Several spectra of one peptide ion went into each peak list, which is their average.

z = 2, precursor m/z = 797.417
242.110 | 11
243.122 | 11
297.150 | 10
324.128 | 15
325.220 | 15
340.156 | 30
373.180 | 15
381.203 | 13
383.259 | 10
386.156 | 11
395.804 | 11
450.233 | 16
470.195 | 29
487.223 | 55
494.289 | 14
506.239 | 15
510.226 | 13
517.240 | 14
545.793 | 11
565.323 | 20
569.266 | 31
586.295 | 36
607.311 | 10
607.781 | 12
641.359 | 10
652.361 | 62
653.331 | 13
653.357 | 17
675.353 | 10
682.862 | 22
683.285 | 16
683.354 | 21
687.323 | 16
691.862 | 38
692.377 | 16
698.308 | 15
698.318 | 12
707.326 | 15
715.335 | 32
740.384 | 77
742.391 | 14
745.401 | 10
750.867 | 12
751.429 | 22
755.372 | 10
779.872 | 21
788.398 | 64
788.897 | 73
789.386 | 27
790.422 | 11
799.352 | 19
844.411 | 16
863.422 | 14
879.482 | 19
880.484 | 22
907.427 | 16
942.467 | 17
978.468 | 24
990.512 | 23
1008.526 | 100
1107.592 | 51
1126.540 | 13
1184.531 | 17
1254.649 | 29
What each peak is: 381.203 = y3, 494.289 = y4, 565.323 = y5, 652.361 = y6, 751.429 = y7, 879.482 = y8, 1008.526 = y9, 1107.592 = y10, 1254.649 = y11, 691.862 = y12^2, 740.384 = y13^2, 340.156 = b3, 487.223 = b4, 586.295 = b5, 715.335 = b6, 942.467 = b8, 990.512 = y9-H2O, 545.793 = y10-NH3^2, 682.862 = y12-H2O^2, 683.354 = y12-NH3^2, 470.195 = b4-NH3, 569.266 = b5-NH3, 698.318 = b6-NH3, 788.398 = prec-H2O^2, 788.897 = prec-NH3^2, 373.180 = int PQF, 653.357 = y6 isotope, 789.386 = prec-NH3^2 isotope
Call: NPQFVEQVSALYAK
Match probability: 99%
Other possibilities: none
PTMs: none | Molecular formula: C73H112N18O22 | Intensity explained: 66% | Cleavages seen: 11 of 13

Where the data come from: Organism(s): Zea mays. Acquired with CID fragmentation.